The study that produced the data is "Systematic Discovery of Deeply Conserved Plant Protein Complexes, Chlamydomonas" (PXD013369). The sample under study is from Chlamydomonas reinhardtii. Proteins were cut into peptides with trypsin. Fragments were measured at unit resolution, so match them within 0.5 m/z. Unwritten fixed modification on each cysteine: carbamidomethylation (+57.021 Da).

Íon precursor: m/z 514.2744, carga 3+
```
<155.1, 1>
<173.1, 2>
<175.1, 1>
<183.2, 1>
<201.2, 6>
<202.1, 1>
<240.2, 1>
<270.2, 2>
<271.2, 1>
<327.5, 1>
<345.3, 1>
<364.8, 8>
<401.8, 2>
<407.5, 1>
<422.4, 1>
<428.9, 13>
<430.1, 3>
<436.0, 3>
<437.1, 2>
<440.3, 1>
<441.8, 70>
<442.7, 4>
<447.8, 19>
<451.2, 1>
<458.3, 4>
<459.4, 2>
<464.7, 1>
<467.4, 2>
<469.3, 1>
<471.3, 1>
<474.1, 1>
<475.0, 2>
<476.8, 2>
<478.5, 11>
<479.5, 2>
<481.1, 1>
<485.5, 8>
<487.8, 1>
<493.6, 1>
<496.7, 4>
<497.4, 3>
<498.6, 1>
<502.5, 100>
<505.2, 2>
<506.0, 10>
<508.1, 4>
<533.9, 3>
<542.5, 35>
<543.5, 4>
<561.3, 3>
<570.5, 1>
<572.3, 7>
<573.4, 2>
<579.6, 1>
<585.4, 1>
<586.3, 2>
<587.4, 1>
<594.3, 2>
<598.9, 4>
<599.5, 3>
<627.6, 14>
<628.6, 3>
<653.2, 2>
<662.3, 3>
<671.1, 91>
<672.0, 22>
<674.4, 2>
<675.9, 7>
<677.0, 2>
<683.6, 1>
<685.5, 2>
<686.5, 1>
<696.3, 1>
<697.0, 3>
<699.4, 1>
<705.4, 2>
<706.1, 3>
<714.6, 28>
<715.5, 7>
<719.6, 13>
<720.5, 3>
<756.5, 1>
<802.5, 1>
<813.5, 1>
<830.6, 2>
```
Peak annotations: y6 572.3, y7^2 +R 364.8, y8^2 +Q 428.9, y9^2 +V 478.5, y10^2 +Q 542.5, y11^2 +I 598.9, y12^2 +G 627.6, y13^2 +S 671.1, y13^3 447.8, y14^2 +S 714.6, b2 +LS 201.2, b5 +SGI 458.3, b7 +QV 685.5, b9^2 +QR 485.5, y13-18^3 441.8, b5 isotope 459.4, y6 isotope 573.4
ID: LSSGIQVQRPGAGDR, 99%
Modified residues: none
Calculated monoisotopic mass: 1539.8118 Da
Error: -6.7 ppm
Bonds covered: 9 of 14
Protein match: RRM domain-containing protein (CHLRE_10g462250v5, A0A2K3DBZ4)
Residues: 262-276
Species: Chlamydomonas reinhardtii
Measured neutral mass: 1539.801 Da